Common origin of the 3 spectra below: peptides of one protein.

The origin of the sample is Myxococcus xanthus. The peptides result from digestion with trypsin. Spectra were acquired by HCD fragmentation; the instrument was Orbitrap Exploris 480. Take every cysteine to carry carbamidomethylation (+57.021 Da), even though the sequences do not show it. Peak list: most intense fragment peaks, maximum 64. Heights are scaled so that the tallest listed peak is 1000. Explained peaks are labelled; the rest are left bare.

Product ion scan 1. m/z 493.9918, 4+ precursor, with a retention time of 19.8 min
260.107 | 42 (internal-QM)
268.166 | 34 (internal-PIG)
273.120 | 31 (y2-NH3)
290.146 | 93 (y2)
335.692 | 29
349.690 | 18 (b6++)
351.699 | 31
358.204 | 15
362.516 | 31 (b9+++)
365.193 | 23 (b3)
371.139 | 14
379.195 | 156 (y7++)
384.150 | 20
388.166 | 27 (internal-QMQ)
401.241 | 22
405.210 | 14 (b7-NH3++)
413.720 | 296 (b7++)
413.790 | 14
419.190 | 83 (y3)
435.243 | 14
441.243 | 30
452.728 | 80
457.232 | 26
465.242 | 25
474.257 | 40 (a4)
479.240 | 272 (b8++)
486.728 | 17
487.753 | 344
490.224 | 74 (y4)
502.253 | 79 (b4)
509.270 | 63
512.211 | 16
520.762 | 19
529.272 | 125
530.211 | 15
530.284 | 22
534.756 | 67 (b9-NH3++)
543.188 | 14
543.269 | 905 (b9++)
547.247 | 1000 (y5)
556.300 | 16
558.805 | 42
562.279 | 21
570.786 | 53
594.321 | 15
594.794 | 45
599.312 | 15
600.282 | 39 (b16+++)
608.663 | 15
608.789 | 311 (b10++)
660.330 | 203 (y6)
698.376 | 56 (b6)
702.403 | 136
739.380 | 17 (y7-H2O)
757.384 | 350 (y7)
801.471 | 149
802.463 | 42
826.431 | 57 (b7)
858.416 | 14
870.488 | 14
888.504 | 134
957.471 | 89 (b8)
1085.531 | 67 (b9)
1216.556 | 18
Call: LNHHPVQMQMPIGAEDR, probability 0.99

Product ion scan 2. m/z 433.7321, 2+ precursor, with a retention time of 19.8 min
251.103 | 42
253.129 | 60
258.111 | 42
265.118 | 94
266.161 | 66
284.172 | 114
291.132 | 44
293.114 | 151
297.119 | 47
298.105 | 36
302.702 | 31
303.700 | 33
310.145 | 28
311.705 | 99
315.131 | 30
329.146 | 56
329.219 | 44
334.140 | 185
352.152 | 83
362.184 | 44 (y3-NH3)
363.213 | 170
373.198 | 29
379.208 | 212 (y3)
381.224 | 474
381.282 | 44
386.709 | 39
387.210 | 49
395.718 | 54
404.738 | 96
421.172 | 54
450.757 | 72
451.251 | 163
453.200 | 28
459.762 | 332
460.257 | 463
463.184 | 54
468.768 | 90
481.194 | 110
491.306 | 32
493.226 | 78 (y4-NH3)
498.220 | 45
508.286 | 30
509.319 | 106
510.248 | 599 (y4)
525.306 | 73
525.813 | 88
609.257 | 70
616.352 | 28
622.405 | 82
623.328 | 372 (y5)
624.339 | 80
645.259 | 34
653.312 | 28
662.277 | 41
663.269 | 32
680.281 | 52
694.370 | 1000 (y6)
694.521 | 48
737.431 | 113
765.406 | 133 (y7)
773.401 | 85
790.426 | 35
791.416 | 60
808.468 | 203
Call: TAAIMGFR, probability 0.99
Probable co-eluting peptide: TSYEQAIQADLKPHK (4+, m/z 432.98): 284.172 [y2] | 352.152 [b3] | 381.224 [y3] | 481.194 [b4] | 509.319 [y4] | 622.405 [y5] | 680.281 [b6] | 737.431 [y6] | 808.468 [y7]

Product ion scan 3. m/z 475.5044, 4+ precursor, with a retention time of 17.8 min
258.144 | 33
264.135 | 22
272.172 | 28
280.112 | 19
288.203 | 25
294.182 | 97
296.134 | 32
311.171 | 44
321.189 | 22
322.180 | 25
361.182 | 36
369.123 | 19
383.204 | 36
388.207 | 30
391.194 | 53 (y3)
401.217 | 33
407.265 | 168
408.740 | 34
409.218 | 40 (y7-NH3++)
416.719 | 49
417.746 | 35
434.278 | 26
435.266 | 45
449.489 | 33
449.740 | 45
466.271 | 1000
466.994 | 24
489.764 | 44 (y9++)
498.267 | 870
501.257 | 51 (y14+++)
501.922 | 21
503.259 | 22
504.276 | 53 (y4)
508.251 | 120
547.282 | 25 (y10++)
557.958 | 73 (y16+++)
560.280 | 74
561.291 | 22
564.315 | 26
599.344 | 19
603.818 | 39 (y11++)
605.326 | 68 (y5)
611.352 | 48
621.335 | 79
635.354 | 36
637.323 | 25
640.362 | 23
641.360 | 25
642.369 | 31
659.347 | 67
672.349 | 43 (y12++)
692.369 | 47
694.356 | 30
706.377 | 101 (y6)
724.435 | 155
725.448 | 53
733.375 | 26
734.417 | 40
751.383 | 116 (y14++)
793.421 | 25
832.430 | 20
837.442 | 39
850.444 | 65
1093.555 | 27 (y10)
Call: NIGISAHIDSGKTTLSER, probability 0.99

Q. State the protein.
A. Elongation factor G 1 (fusA1, Q1D9P5).

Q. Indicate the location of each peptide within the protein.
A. NIGISAHIDSGKTTLSER (12-29), LNHHPVQMQMPIGAEDR (158-174), TAAIMGFR (585-592).

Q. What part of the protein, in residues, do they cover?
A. 6% of the protein: 43 of 704 residues.